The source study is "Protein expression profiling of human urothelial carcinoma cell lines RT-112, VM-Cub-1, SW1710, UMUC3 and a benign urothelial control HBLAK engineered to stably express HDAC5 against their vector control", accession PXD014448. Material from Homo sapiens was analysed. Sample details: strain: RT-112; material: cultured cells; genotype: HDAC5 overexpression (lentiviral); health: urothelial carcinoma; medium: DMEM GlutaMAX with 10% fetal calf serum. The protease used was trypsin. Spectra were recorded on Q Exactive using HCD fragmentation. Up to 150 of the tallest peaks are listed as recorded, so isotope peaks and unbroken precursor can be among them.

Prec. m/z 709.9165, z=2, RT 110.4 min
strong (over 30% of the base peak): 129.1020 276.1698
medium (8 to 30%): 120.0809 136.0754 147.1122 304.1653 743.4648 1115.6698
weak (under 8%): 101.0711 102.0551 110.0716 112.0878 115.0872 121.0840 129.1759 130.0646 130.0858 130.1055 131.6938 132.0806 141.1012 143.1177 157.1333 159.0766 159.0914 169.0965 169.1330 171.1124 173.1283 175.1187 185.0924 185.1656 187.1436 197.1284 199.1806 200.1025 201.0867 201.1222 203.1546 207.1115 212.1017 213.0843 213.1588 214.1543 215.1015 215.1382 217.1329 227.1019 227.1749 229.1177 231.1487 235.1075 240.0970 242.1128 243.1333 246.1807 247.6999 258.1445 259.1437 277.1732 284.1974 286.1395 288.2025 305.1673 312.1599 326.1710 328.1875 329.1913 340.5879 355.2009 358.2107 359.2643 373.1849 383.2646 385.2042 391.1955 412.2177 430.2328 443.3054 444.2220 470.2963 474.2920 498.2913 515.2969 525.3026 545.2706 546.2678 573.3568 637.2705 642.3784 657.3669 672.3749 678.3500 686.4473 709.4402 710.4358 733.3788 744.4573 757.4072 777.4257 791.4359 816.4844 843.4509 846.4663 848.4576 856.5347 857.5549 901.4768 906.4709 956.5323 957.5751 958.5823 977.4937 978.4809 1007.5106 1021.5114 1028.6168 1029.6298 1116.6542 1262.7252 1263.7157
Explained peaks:
120.08	imm. F
121.08	imm. F iso1
129.10	a1
130.09	y1-NH3
143.12	int. LG-CO
147.11	y1
159.08	int. SA
171.11	int. LG
185.17	int. LV-CO
187.14	int. TL-CO
197.13	int. TL-H2O
201.12	int. DI-CO
207.11	int. FS-CO
213.16	int. LV
215.10	int. VD
215.14	int. TL
229.12	int. DI
235.11	int. FS
246.18	y2
276.17	a2
277.17	a2 iso1
284.20	int. LGL
304.17	b2
305.17	b2 iso1
328.19	int. LVD
359.26	y3
373.18	b3-H2O
383.26	int. LGLV
385.20	int. GLVD
391.20	b3
444.22	b4-H2O
470.30	y9-H2O(2+)
474.29	y4
545.27	b5-H2O
573.36	y5
686.45	y6
733.38	b7
743.46	y7
846.47	b8
856.53	y8
957.58	y9
958.58	y9 iso1
1028.62	y10
1115.67	y11
1262.73	y12
Proposed peptide: (cam)-VFSATLGLVDIVK, probability 90%
Molecular formula: C66H111N15O19; Monoisotopic mass: 1417.8181 Da; Intensity explained: 65%; Bonds covered: 12 of 12; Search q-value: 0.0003; Protein: Poly [ADP-ribose] polymerase 1 (PARP1, P09874); Protein positions: 552-564; Neutral mass: 1417.818 Da; Order taken from the database: none